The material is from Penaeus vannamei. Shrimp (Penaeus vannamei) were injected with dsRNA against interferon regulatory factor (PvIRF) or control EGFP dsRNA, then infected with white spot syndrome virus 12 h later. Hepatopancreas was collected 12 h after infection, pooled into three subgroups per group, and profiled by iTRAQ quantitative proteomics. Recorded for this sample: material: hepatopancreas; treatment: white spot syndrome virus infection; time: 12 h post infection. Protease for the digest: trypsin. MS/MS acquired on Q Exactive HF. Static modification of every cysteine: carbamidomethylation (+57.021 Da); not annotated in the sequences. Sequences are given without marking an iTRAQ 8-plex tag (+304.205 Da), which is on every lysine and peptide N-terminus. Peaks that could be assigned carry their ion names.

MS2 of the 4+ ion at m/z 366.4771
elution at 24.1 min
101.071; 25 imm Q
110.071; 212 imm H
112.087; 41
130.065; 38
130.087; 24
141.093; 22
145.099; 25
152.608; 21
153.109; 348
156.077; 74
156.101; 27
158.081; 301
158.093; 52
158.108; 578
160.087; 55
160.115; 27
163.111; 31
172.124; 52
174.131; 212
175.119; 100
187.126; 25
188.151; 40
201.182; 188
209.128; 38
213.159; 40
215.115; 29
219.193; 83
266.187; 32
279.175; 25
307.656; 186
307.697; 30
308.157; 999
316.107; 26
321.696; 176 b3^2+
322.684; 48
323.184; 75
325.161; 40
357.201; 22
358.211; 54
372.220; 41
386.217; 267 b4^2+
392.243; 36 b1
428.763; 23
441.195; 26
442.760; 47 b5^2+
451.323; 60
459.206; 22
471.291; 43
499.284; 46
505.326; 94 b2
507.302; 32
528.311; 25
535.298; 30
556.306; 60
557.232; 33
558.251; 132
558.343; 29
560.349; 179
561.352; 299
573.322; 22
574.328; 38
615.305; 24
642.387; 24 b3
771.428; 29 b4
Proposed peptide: SLHELQK, 0.50; or SLHEIQK, 0.50
I/L variants: identical fragment masses.